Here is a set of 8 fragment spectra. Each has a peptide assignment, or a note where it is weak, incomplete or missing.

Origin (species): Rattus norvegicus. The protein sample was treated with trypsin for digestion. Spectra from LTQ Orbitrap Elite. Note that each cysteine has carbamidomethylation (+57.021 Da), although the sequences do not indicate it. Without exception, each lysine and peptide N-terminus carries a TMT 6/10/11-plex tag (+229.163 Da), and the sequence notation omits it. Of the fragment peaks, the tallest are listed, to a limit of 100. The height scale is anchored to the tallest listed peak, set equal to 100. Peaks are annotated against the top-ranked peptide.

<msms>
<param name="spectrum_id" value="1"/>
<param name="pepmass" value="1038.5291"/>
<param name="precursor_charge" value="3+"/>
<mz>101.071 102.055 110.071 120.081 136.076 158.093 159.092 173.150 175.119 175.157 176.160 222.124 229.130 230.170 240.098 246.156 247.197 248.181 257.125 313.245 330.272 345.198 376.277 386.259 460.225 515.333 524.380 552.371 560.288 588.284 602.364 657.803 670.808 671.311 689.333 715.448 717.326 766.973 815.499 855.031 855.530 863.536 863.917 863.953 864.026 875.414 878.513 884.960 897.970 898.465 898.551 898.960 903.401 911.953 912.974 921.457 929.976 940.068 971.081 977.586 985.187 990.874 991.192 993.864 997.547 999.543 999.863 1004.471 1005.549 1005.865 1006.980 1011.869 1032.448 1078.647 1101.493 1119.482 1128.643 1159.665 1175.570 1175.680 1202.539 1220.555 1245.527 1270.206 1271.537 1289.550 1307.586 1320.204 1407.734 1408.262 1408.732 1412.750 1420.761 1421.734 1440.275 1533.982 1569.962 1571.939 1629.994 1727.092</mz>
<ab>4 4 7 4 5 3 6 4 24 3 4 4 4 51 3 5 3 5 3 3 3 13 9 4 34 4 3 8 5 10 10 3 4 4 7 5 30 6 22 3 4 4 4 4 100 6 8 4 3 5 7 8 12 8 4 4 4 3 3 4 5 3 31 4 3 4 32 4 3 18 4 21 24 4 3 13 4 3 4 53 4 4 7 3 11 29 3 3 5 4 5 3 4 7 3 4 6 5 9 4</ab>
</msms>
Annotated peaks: {"101.07": "imm Q", "102.06": "imm E", "136.08": "imm Y", "158.09": "y1-NH3", "159.09": "imm W", "175.12": "y1", "229.13": "y2-NH3", "230.17": "cleaved tag", "246.16": "y2", "345.20": "b1", "460.23": "b2", "515.33": "y5", "552.37": "int(PPK)", "560.29": "a3", "588.28": "b3", "602.36": "y6", "689.33": "a4", "715.45": "y7", "717.33": "b4", "766.97": "y12++", "815.50": "y13++", "864.03": "y14++", "875.41": "a5", "878.51": "y8", "903.40": "b5", "977.59": "y9", "1005.87": "precursor-H3PO4+++", "1032.45": "b6", "1119.48": "b7", "1175.68": "y11", "1289.55": "b9-H3PO4", "1629.99": "y13"}
Candidate: DDQEWESTS[Phospho]PPKPTVYISGVIAR, 95%
Mass error: +4.2 ppm
Taxon: Rattus norvegicus

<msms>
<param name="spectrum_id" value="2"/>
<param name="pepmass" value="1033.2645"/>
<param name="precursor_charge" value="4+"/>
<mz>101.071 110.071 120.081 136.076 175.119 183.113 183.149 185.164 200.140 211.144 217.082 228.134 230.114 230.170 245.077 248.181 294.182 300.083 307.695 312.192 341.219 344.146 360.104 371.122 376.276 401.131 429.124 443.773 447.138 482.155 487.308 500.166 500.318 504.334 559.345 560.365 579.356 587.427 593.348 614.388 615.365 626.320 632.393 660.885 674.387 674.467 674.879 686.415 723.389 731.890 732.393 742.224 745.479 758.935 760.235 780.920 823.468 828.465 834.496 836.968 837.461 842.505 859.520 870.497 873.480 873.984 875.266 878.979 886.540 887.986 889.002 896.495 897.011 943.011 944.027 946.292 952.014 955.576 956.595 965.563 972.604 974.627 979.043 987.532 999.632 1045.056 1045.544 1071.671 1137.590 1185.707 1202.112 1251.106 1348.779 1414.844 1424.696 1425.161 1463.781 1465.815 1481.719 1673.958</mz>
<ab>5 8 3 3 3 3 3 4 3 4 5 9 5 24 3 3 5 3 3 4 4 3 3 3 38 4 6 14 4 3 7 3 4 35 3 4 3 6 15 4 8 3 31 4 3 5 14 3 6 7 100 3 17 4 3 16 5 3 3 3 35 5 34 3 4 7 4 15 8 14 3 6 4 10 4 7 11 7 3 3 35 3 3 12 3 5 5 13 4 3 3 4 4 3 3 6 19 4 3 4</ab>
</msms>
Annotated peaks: {"101.07": "imm Q", "136.08": "imm Y", "183.15": "int(PL-CO)", "200.14": "int(LN-CO)", "211.14": "int(PL)", "217.08": "int(DE-CO)", "228.13": "int(LN)", "230.11": "int(TQ)", "230.17": "cleaved tag", "245.08": "int(DE)", "294.18": "int(PLT-H2O)", "312.19": "int(PLT)", "341.22": "int(LNL)", "344.15": "int(DDL)", "360.10": "int(EDD)", "376.28": "y1", "443.77": "b4++", "447.14": "int(DSDE)", "487.31": "y2-NH3", "500.32": "b5++", "504.33": "y2", "587.43": "b1", "593.35": "b7++", "615.37": "y3-NH3", "632.39": "y3", "674.47": "b2", "674.88": "b8++", "723.39": "b9-H2O++", "732.39": "b9++", "745.48": "y4", "780.92": "b10++", "837.46": "b11++", "859.52": "y5", "878.98": "b12-H2O++", "886.54": "b4", "887.99": "b12++", "943.01": "b13-H2O++", "952.01": "b13++", "955.58": "y6-NH3", "972.60": "y6", "987.53": "b14++", "999.63": "b5", "1045.06": "b15++", "1071.67": "y7", "1463.78": "b9"}
Candidate: KSPDLGEYDPLTQADSDES[Phospho]EDDLVLNLQQK, 60%; else KSPDLGEYDPLTQADS[Phospho]DESEDDLVLNLQQK, 40%
Positional isomers that this scan does not fully resolve.
Taxon: Rattus norvegicus

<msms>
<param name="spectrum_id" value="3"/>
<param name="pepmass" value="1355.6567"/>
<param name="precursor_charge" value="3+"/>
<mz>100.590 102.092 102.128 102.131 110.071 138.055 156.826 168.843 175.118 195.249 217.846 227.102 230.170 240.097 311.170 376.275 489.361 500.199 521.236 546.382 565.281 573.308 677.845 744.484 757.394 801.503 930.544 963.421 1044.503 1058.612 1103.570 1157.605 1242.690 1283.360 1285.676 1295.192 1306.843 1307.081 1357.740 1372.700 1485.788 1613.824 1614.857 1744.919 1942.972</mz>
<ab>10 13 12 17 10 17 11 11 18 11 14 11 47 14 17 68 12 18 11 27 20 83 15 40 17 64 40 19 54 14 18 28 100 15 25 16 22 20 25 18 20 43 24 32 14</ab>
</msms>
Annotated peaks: {"227.10": "int(PE)", "230.17": "cleaved tag", "376.28": "y1", "489.36": "y2", "500.20": "int(PESEG)", "546.38": "y3", "573.31": "b3", "744.48": "y5", "757.39": "b5", "801.50": "y6", "930.54": "y7", "1044.50": "b8", "1058.61": "y8", "1157.61": "b9", "1242.69": "y10", "1372.70": "b11", "1613.82": "b13"}
Candidate: EVDPSTGELQSLQMPESEGPS[Phospho]SLDPSQEGPTGLK, 30%; else EVDPSTGELQSLQMPES[Phospho]EGPSSLDPSQEGPTGLK, 30%; else EVDPSTGELQSLQMPESEGPSS[Phospho]LDPSQEGPTGLK, 25%
Positional isomers that this scan does not fully resolve.
Taxon: Rattus norvegicus

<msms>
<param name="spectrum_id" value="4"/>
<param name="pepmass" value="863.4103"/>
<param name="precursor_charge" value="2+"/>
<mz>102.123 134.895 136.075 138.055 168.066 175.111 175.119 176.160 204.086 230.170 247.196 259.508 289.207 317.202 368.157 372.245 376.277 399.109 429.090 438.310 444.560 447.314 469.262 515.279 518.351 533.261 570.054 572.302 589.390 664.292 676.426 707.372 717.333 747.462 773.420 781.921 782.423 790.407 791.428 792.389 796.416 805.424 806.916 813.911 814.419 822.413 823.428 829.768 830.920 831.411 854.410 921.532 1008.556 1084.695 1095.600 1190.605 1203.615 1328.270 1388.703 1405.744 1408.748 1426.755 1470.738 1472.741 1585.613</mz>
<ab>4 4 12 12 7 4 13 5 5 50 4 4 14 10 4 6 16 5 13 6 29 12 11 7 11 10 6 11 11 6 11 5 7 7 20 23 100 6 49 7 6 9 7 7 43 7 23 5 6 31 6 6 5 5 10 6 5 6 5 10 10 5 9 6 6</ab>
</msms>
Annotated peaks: {"230.17": "cleaved tag", "289.21": "a1", "317.20": "b1", "376.28": "y1", "447.31": "y2", "518.35": "y3", "533.26": "b3-H3PO4", "589.39": "y4", "676.43": "y5", "747.46": "y6", "814.42": "precursor-H3PO4++", "831.41": "precursor-CH4SO++", "854.41": "precursor-H2O++", "921.53": "y8", "1008.56": "y9", "1095.60": "y10"}
Candidate: SM[Oxidation]S[Phospho]SSSSASAAAK, 85%; else SM[Oxidation]SS[Phospho]SSSASAAAK, 10%
Positional isomers that this scan does not fully resolve.
Mass error: +0.2 ppm
Taxon: Rattus norvegicus

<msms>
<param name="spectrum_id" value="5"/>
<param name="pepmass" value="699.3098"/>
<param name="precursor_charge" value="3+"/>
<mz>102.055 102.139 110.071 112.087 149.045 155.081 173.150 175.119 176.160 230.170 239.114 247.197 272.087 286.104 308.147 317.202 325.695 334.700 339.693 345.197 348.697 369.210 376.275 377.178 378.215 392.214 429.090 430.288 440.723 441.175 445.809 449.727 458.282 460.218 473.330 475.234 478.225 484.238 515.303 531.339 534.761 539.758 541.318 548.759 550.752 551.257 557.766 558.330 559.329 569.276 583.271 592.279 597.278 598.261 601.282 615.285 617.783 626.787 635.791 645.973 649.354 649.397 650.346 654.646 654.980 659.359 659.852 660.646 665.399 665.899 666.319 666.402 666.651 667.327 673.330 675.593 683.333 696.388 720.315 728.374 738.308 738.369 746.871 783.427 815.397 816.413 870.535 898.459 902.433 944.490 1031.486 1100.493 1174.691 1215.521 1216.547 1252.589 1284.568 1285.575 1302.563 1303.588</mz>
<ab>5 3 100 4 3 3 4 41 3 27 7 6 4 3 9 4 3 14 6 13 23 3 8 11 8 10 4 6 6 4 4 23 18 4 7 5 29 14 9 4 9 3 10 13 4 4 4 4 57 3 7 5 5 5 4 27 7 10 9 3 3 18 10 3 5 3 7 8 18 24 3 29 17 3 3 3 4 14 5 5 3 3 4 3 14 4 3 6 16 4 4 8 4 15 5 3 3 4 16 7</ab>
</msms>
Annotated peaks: {"102.06": "imm E", "110.07": "imm H", "112.09": "imm R-NH3", "175.12": "y1", "230.17": "cleaved tag", "239.11": "int(TH)", "308.15": "y5++", "317.20": "a1", "339.69": "b4-H2O++", "345.20": "b1", "348.70": "b4++", "377.18": "y3", "392.21": "b5++", "430.29": "a2", "440.72": "b6-H2O++", "441.18": "int(THSD)", "449.73": "b6++", "458.28": "b2", "460.22": "y4-H2O", "478.23": "y4", "484.24": "b7-H3PO4++", "531.34": "a3", "541.32": "b3-H2O", "548.76": "b8-H3PO4++", "550.75": "y10-H3PO4++", "551.26": "y10-H3PO4++ iso1", "559.33": "b3", "592.28": "b9-H3PO4++", "597.28": "y5-H2O", "598.26": "y5-NH3", "615.29": "y5", "635.79": "b10-H3PO4++", "666.65": "precursor-H3PO4+++", "696.39": "b4", "720.32": "y13-H3PO4++", "728.37": "y6", "783.43": "b5", "815.40": "y7", "902.43": "y8", "1100.49": "y10-H3PO4", "1215.52": "y11-H3PO4", "1302.56": "y12-H3PO4"}
Candidate: DLTHSDS[Phospho]ESSLHTSDR, 99%
Mass error: +0.8 ppm

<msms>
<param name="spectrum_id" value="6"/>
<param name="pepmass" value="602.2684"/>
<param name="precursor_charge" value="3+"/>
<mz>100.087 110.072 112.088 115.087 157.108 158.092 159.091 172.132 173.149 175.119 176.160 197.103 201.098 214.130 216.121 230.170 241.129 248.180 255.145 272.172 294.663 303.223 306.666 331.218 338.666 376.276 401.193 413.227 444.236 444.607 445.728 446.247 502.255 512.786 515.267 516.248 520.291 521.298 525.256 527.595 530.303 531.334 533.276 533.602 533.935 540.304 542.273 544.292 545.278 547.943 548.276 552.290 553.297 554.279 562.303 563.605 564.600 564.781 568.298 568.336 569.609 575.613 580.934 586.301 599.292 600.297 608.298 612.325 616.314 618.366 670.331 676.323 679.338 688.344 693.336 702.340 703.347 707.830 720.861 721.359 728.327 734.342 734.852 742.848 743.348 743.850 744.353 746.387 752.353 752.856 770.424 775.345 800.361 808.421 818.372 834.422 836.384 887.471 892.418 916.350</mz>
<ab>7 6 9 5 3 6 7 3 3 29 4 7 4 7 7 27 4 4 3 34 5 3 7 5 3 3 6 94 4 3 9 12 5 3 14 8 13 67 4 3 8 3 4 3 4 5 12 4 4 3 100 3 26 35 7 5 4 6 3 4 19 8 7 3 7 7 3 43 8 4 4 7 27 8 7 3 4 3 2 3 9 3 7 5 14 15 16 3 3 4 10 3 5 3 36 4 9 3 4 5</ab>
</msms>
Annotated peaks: {"112.09": "imm R-NH3", "157.11": "y1-H2O", "158.09": "y1-NH3", "159.09": "imm W", "175.12": "y1", "230.17": "cleaved tag", "303.22": "a1", "306.67": "y5-CH4SO++", "331.22": "b1", "338.67": "y5++", "444.24": "y3-CH4SO", "446.25": "b2", "515.27": "b3-H2O", "516.25": "b8-H3PO4++", "533.28": "b3", "564.78": "b9-H3PO4++", "569.61": "precursor-H3PO4+++", "580.93": "precursor-CH4SO+++", "600.30": "b10-H3PO4++", "612.33": "y5-CH4SO", "616.31": "b4-H2O", "676.32": "y5", "693.34": "b11-H3PO4++", "703.35": "b5-H3PO4", "818.37": "b6-H3PO4", "916.35": "b6"}
Candidate: TDSTS[Phospho]DGRPAWM[Oxidation]R, 75%; else TDST[Phospho]SDGRPAWM[Oxidation]R, 20%; else TDS[Phospho]TSDGRPAWM[Oxidation]R, 5%
Positional isomers that this scan does not fully resolve.
Taxon: Rattus norvegicus

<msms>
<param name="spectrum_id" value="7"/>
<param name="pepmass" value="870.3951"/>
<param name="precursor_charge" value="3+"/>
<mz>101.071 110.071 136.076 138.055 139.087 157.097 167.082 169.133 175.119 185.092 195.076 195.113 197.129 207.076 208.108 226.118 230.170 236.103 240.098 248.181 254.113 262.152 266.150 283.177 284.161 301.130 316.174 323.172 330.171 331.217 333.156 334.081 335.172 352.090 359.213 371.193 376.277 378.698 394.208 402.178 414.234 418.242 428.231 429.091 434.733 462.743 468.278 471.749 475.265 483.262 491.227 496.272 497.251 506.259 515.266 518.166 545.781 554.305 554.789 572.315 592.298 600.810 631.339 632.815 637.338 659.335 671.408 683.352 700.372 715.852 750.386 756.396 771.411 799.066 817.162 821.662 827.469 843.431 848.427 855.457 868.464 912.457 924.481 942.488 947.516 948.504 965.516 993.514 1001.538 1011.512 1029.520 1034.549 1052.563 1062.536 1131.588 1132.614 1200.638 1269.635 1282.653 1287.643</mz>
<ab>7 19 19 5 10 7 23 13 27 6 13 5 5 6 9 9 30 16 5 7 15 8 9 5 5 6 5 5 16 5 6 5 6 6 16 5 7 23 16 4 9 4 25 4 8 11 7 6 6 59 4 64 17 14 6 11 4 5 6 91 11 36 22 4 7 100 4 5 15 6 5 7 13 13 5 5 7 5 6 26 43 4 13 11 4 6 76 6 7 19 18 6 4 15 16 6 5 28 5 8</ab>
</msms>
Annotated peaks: {"101.07": "imm Q", "110.07": "imm H", "136.08": "imm Y", "157.10": "int(GV)", "167.08": "int(SP-H2O)", "169.13": "int(PV-CO)", "175.12": "y1", "185.09": "int(SP)", "195.11": "int(PP)", "197.13": "int(PV)", "226.12": "int(QP)", "230.17": "cleaved tag", "262.15": "y2", "266.15": "int(PPA)", "284.16": "int(PVS)", "301.13": "int(HY)", "330.17": "b3++", "331.22": "a1", "334.08": "int(PSS[Phospho]-H2O)", "352.09": "int(PSS[Phospho])", "359.21": "b1", "371.19": "int(PVSS)", "378.70": "b4++", "394.21": "int(PPAQ)", "418.24": "y4", "428.23": "b5++", "434.73": "y9++", "462.74": "b6-H2O++", "468.28": "a2", "471.75": "b6++", "475.27": "y5", "483.26": "y10++", "496.27": "b2", "497.25": "int(HYPV)", "506.26": "b7-H2O++", "515.27": "b7++", "554.31": "y6-H2O", "554.79": "b8-H2O++", "572.32": "y6", "631.34": "a3", "659.34": "b3", "683.35": "y7-NH3", "700.37": "y7", "771.41": "y8", "855.46": "b5", "868.46": "y9", "924.48": "b6-H2O", "942.49": "b6", "965.52": "y10", "1011.51": "b7-H2O", "1029.52": "b7", "1131.59": "y12-H3PO4"}
Candidate: EHYPVSSPSS[Phospho]PS[Phospho]PPAQPGGVSR, 65%; else EHYPVSSPS[Phospho]SPS[Phospho]PPAQPGGVSR, 10%; else EHYPVSS[Phospho]PSSPS[Phospho]PPAQPGGVSR, 10%; else EHYPVSSPS[Phospho]S[Phospho]PSPPAQPGGVSR, 5%
Positional isomers that this scan does not fully resolve.
Taxon: Rattus norvegicus

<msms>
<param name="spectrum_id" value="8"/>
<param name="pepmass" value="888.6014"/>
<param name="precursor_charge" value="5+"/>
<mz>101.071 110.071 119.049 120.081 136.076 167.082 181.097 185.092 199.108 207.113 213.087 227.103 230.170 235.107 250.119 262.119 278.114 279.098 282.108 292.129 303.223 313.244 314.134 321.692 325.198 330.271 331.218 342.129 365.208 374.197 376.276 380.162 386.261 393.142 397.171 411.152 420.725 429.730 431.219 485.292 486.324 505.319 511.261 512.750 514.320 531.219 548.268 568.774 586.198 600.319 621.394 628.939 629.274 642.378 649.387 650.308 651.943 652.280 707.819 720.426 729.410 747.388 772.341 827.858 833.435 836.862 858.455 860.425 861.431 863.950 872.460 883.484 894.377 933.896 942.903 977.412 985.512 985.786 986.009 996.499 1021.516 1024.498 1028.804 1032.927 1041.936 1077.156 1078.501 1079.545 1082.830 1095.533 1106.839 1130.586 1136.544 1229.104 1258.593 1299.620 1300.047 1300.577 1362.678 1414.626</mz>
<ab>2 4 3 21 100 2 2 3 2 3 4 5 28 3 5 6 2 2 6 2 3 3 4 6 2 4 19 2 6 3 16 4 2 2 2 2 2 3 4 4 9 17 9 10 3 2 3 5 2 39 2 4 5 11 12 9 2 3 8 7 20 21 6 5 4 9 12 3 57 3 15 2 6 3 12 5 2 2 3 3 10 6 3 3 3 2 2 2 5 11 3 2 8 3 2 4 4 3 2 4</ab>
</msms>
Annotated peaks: {"101.07": "imm Q", "110.07": "imm H", "120.08": "imm F", "136.08": "imm Y", "185.09": "int(PD-CO)", "199.11": "int(PE-CO)", "207.11": "int(YA-CO)", "213.09": "int(PD)", "227.10": "int(PE)", "230.17": "cleaved tag", "235.11": "int(YA)", "250.12": "int(NY-CO)", "262.12": "int(FN)", "278.11": "int(NY)", "279.10": "int(DY)", "292.13": "int(YQ)", "303.22": "a1", "314.13": "int(PES)", "321.69": "y3++", "331.22": "b1", "342.13": "int(PDE)", "365.21": "y4++", "376.28": "y1", "420.73": "y5-H2O++", "429.73": "y5++", "485.29": "b3", "486.32": "int(QK)", "505.32": "y2", "511.26": "y6++", "531.22": "int(PGDFN)", "568.77": "y7++", "586.20": "int(PDEED)", "600.32": "b4", "628.94": "y13+++", "629.27": "y13+++ iso1", "642.38": "y3", "649.39": "int(YQK)", "650.31": "y8++", "707.82": "y9++", "720.43": "int(AYQK)", "729.41": "y4", "747.39": "b5", "772.34": "y10++", "827.86": "y11-H2O++", "833.44": "a6", "836.86": "y11++", "858.46": "y5", "861.43": "b6", "863.95": "b11-NH3++", "872.46": "b11++", "894.38": "y12++", "933.90": "y13-H2O++", "942.90": "y13++", "977.41": "y14-H3PO4++", "985.51": "b13++", "986.01": "b13++ iso1", "996.50": "a7", "1021.52": "y6", "1024.50": "b7", "1041.94": "y15-H3PO4++", "1078.50": "b8-NH3", "1079.55": "b15++", "1095.53": "b8", "1136.54": "y7", "1229.10": "b18-H3PO4++", "1258.59": "b9", "1414.63": "y9"}
Candidate: TPGDFNYAYQKPESTTES[Phospho]PDEEDYDYESHEK, 98%
Mass error: +3.0 ppm
Taxon: Rattus norvegicus